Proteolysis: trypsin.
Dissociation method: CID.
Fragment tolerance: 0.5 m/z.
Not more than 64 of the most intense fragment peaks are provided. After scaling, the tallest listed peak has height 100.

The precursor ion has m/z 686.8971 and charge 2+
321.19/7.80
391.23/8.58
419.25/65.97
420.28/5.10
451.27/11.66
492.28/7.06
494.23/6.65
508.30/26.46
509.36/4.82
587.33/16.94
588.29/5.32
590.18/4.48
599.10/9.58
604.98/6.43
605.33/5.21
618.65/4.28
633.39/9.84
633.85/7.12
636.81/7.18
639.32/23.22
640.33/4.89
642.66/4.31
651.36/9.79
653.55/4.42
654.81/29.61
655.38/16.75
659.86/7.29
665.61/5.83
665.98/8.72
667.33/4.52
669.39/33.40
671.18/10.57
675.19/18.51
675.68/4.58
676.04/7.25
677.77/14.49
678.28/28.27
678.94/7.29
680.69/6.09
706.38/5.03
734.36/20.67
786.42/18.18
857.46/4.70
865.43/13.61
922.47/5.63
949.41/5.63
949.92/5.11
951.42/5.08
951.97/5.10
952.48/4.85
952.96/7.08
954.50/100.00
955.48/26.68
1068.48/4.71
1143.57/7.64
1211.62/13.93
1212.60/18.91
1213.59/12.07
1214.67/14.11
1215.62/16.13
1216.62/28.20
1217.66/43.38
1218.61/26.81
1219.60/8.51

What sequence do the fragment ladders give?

Precursor record: m/z 686.8971 | charge 2+ | neutral mass 1371.780 Da.

We read the y series from the C-terminus, starting from water plus a proton (19.018):
y1 451.27: +432.25 = K(+304.21)
y2 508.30: +57.03 = G
y3 639.32: +131.02 = M
y4 786.42: +147.10 = F
y5 857.46: +71.04 = A
y6 954.50: +97.04 = P
MH+ minus the last y ion: 418.29 = N with the terminal +304.21

b series (read from the N-terminus; start 1.007, a proton):
b1 419.25: +418.24 = N with the terminal +304.21
b3 587.33: +168.08 = a gap that could be A + P
b4 734.36: +147.03 = F
b5 865.43: +131.07 = M
b6 922.47: +57.04 = G
Last b ion to MH+ minus water: 432.31 = K(+304.21)

The matched sequence, (tmtpro)-NPAFMGK(tmtpro), has a theoretical mass of 1371.783 Da.

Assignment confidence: firm
Explained peaks:
954.50 y6+
419.25 b1+
955.48 y6+ 13C
508.30 y2+
639.32 y3+
734.36 b4+
786.42 y4+
587.33 b3+
677.77 precursor-H2O++
865.43 b5+
451.27 y1+
391.23 a1+
922.47 b6+
588.29 b3+ 13C
420.28 b1+ 13C
706.38 a4+
640.33 y3+ 13C
509.36 y2+ 13C
857.46 y5+